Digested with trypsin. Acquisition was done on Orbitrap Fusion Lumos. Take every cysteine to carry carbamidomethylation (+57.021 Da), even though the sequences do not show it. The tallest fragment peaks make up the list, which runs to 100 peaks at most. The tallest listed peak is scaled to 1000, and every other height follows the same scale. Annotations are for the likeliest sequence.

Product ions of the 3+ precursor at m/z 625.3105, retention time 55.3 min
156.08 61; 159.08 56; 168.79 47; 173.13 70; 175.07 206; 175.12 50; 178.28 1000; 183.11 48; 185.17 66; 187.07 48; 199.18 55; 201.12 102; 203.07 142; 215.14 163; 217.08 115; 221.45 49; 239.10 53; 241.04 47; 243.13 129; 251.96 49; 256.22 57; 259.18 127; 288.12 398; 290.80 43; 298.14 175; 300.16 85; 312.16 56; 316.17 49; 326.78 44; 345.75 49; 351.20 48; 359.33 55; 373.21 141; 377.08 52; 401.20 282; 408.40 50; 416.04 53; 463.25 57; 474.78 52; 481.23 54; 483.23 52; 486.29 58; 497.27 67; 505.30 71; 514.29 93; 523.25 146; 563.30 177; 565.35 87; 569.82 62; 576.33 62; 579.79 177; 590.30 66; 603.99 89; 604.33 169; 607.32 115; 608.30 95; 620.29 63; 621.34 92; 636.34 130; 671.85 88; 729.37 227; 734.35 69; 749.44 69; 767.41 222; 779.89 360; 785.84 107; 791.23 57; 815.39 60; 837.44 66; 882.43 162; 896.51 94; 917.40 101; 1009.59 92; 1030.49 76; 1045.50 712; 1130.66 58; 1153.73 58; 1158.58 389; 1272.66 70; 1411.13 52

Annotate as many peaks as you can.
1045.50 is y8, 288.12 is internal-TDA, 1158.58 is y9, 779.89 is y13++, 401.20 is internal-LTDA, 729.37 is y12++, 767.41 is y6, 175.07 is a2, 579.79 is y9++, 298.14 is b3-H2O, 882.43 is y7, 523.25 is y8++, 203.07 is b2, 636.34 is y10++, 671.85 is y11++, 565.35 is y4, 300.16 is internal-DAI

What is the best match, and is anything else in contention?
  DSLTDAIIYDSDYVRK, 99%

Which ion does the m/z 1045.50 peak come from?
That's y8 at m/z 1045.50, in other words the last 8 residues (YDSDYVRK), charge 1+.

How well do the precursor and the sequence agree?
The calculated value is m/z 625.3108, and the resulting error is -0.5 ppm.

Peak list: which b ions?
b2.